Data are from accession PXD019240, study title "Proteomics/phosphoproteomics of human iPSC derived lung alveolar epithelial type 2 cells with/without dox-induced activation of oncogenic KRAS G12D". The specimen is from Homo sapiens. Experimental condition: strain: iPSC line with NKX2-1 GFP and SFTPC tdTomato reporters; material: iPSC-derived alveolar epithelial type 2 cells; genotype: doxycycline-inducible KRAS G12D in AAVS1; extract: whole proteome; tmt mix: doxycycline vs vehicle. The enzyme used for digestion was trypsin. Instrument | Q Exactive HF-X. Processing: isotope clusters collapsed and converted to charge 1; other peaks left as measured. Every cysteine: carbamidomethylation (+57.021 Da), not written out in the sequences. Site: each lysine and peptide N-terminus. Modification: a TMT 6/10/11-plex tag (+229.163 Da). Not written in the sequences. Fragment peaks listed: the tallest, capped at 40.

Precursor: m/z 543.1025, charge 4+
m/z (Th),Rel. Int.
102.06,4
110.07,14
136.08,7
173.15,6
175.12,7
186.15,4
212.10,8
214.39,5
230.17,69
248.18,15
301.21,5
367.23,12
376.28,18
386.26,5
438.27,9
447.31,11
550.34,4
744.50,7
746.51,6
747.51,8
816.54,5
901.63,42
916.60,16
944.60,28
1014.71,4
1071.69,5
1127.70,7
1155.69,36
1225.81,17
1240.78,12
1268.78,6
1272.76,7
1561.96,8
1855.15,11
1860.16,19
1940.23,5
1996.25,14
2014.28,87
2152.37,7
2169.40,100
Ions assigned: 376.28 = y1+ +K | 447.31 = y2+ +A | 901.63 = y4+ +PK | 1014.71 = y5+ +I | 1225.81 = y7+ +PN | 301.21 = b1+ +A | 816.54 = b4+ +AKS | 944.60 = b5+ +Q | 1155.69 = b7+ +PN | 1268.78 = b8+ +I | 916.60 = a5+ | 1127.70 = a7+ | 1240.78 = a8+ | 2169.40 = prec+ | 230.17 = whole tag
Candidate: AAKSQPNIPKAK (0.99)
Formula: C87[13C]16H177N21[15N]4O24; Monoisotopic mass: 2168.3816 Da; Error: -0.3 ppm; Matched intensity: 57%; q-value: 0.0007; Protein match: 7-dehydrocholesterol reductase (DHCR7, Q9UBM7); Protein positions: 2-13; Measured neutral mass: 2168.381 Da; Order not shown by the fragments: A2-S4, P6-N7, P9-K10